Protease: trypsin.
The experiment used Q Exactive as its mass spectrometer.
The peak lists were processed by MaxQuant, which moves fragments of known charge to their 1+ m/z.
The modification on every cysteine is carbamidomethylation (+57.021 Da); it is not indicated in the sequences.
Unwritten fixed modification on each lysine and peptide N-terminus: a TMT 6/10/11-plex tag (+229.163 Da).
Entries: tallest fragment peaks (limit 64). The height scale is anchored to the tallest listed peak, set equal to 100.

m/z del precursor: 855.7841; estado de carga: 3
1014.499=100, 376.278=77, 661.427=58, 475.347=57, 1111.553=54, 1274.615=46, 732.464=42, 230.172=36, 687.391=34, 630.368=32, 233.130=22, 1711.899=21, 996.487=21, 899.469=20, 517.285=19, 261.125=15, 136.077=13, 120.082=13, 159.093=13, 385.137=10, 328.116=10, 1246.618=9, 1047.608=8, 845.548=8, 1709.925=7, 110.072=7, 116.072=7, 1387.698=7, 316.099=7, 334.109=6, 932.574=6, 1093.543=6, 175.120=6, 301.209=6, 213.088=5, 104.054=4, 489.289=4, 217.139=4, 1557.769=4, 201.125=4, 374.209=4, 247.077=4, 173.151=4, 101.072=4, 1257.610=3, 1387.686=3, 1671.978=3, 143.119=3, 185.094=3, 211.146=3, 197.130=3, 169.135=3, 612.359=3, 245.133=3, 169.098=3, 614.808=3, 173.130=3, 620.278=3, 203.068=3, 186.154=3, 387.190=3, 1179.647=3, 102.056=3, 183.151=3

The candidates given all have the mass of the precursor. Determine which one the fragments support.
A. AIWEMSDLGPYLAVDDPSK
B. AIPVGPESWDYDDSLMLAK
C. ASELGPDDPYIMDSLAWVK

ASELGPDDPYIMDSLAWVK, labeled C. Totals of matched b and y ions: 2 for A, 2 for B and 16 for C.

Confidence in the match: 99%
Fragment ions:
m/z 102.056: immonium E
m/z 104.054: immonium M
m/z 136.077: immonium Y
m/z 159.093: immonium W
m/z 173.130: internal SL-CO
m/z 185.094: internal PD-CO
m/z 201.125: internal SL
m/z 203.068: internal DS
m/z 213.088: internal PD
m/z 217.139: internal IM-CO
m/z 230.172: tag ion
m/z 233.130: internal PY-CO
m/z 245.133: internal IM
m/z 247.077: internal MD
m/z 261.125: internal PY
m/z 301.209: b1
m/z 316.099: internal MDS-H2O
m/z 328.116: internal PDD
m/z 334.109: internal MDS
m/z 374.209: internal PYI
m/z 376.278: y1
m/z 385.137: internal GPDD
m/z 387.190: internal SELG
m/z 475.347: y2
m/z 489.289: a3
m/z 517.285: b3
m/z 612.359: b4-H2O
m/z 620.278: internal PYIMD
m/z 630.368: b4
m/z 661.427: y3
m/z 687.391: b5
m/z 732.464: y4
m/z 845.548: y5
m/z 899.469: b7
m/z 932.574: y6
m/z 996.487: b8-H2O
m/z 1014.499: b8
m/z 1047.608: y7
m/z 1093.543: b9-H2O
m/z 1111.553: b9
m/z 1246.618: a10
m/z 1274.615: b10
m/z 1387.698: b11